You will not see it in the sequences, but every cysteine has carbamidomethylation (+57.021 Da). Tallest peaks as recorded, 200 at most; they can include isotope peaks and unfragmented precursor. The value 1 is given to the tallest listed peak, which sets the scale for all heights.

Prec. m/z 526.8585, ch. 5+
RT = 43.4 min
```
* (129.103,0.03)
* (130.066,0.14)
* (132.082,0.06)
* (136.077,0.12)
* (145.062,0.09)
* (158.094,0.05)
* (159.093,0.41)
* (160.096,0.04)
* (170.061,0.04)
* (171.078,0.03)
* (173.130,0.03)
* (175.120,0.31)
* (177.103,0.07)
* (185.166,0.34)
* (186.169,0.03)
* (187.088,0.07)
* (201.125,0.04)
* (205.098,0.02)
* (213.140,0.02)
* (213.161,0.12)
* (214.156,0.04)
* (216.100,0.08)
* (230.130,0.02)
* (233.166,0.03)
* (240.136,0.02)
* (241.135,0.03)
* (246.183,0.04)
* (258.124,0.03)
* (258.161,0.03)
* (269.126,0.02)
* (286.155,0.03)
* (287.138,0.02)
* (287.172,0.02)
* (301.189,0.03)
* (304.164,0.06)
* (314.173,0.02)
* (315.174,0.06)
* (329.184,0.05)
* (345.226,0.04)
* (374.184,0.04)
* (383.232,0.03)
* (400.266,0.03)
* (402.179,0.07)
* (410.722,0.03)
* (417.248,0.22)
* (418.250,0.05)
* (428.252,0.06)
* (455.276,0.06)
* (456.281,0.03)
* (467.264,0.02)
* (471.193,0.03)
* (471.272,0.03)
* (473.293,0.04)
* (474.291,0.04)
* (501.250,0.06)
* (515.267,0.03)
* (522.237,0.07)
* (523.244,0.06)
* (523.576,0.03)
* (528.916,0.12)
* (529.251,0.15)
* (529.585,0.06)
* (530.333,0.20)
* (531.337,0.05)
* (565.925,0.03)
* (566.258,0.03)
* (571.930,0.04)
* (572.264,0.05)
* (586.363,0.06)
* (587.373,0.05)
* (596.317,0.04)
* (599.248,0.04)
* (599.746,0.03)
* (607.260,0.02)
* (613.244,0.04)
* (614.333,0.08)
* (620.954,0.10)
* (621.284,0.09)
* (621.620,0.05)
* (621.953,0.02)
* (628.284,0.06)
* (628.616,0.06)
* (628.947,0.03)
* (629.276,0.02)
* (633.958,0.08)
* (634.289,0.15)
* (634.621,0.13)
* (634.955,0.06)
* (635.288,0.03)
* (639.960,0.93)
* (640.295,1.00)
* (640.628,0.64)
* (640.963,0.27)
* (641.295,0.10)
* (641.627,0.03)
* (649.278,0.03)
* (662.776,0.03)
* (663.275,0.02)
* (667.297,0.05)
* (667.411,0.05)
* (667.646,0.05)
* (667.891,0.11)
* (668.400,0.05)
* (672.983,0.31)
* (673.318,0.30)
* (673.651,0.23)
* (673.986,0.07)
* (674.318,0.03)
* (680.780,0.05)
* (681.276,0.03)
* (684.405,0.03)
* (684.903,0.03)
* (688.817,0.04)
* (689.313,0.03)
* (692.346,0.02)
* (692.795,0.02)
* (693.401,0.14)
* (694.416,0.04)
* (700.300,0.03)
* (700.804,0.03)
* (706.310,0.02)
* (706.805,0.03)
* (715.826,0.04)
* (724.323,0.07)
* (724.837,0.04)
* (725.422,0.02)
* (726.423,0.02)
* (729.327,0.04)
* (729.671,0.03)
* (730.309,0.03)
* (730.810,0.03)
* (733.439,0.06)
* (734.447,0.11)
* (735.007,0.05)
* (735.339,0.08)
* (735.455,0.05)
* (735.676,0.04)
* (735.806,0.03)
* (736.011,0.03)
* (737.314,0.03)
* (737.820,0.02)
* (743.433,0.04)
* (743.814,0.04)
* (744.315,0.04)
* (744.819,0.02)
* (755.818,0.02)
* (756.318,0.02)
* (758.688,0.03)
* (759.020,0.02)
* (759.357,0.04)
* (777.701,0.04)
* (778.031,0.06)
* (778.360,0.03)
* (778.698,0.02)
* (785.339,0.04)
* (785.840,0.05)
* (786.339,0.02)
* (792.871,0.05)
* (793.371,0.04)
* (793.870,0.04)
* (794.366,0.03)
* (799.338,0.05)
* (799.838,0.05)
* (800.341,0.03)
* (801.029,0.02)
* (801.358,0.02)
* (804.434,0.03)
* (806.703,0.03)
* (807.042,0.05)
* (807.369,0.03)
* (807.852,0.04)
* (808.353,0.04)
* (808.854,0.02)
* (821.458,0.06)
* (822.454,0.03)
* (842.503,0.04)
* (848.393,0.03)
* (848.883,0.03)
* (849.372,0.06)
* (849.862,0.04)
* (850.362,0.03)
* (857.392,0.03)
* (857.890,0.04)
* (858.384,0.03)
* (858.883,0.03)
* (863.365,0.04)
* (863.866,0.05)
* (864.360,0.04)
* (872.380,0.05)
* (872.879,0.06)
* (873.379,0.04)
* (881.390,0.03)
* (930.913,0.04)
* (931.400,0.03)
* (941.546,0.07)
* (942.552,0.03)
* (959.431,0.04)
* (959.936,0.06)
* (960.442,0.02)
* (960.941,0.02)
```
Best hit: unassigned

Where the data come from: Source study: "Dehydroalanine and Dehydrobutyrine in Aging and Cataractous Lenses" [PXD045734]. The analysed material came from Homo sapiens. Digested with trypsin. Which instrument and fragmentation? Q Exactive and HCD.